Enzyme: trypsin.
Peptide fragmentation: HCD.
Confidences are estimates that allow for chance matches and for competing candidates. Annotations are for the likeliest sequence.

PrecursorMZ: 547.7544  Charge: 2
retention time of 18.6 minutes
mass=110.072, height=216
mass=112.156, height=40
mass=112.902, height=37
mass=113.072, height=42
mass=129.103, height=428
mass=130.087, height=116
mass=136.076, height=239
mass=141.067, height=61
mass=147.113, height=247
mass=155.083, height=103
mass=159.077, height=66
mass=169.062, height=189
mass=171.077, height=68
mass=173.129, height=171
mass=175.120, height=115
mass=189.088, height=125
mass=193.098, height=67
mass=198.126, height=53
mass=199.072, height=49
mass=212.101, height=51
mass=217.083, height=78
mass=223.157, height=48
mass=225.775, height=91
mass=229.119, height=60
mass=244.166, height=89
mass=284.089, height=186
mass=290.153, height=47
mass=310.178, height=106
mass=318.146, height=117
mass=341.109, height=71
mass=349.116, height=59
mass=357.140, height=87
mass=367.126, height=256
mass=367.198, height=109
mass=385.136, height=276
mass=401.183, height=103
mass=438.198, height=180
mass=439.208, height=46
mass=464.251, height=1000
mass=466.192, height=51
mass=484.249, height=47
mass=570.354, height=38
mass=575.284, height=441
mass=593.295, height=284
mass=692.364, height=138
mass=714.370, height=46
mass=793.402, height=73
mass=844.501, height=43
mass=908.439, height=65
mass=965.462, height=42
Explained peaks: y1 +K (147.11) | y2 +Y (310.18) | y3 +G (367.20) | y4 +P (464.25) | y5 +E (593.30) | y6 +V (692.36) | y8 +DT (908.44) | y9 +G (965.46) | y1-H2O (129.10) | y1-NH3 (130.09) | y5-H2O (575.28) | b2-H2O (169.06) | b3-H2O (284.09) | b4-H2O (385.14) | a2 (159.08) | PG internal (155.08) | DT-CO internal (189.09) | DT-H2O internal (199.07) | DT internal (217.08) | VE internal (229.12) | PGY internal (318.15) | imm Y (136.08)
First choice: EGDTVEPGYK
Reliability: 99%
Mods: none
Theoretical neutral mass: 1093.4928 Da
Error: +1.3 ppm
Share of listed intensity explained: 66%
Observed mass: 1093.494 Da